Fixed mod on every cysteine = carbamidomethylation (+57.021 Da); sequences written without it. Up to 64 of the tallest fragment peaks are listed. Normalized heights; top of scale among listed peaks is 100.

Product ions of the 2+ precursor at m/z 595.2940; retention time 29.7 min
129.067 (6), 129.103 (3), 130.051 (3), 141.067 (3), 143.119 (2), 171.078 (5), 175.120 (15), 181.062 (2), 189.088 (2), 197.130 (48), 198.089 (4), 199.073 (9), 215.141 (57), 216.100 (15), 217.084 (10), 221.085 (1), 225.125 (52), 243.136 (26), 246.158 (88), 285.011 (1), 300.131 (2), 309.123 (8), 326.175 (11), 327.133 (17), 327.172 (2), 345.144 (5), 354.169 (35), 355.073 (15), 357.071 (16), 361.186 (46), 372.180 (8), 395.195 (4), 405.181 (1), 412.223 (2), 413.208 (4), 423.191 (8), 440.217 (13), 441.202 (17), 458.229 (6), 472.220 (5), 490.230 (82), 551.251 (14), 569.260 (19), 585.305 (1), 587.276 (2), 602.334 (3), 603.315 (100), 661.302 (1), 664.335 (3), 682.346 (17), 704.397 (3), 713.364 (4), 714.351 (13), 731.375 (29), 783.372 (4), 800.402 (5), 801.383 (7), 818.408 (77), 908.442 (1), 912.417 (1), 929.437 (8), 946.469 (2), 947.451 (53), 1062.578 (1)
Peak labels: 175.12 y1, 246.16 y2, 361.19 y3, 490.23 y4, 603.32 y5, 731.38 y6, 818.41 y7, 947.45 y8, 243.14 b2, 372.18 b3, 587.28 b5, 472.22 y4-18, 585.31 y5-18, 713.36 y6-18, 714.35 y6-17, 800.40 y7-18, 801.38 y7-17, 929.44 y8-18, 225.13 b2-18, 354.17 b3-18, 441.20 b4-18, 569.26 b5-18, 682.35 b6-18, 215.14 a2, 189.09 internal-ES-28, 198.09 internal-SQ-18, 199.07 internal-ES-18, 216.10 internal-SQ, 217.08 internal-ES, 327.13 internal-ESQ-18, 345.14 internal-ESQ, 458.23 internal-LESQ
Rank 1: ELESQLQ(+0.98)DAR
Probability: 99%
Not ruled out: none
Modifications: deamidation on Q7 | Formula: C48H80N14O21 | Calculated mass: 1188.5622 Da | Precursor error: +9.4 ppm | Intensity explained: 81% | Cleavages seen: 8 of 9 | Taxon: Homo sapiens | Measured neutral mass: 1188.573 Da

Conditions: The biological source of the sample is Homo sapiens. The proteins were cleaved with trypsin. Fragmentation: HCD.